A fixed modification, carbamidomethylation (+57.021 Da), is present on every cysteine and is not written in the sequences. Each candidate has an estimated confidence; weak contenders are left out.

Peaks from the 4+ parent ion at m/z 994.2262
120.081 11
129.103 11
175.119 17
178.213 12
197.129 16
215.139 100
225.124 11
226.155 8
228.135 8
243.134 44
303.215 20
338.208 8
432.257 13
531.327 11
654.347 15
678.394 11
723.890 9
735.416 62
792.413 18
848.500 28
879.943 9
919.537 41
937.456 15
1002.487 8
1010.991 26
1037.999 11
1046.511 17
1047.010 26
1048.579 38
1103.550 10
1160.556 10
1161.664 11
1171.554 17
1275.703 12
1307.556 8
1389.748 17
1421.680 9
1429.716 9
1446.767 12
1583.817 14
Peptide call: unidentified
Precursor neutral mass: 3972.876 Da

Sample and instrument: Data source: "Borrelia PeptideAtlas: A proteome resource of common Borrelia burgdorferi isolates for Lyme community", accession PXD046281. Sample source (organism): Borreliella burgdorferi. Experimental condition: run type: fraction series; strain: B31-5A4; extract: total proteome, high pH reversed-phase fractionation; fraction: fraction 3.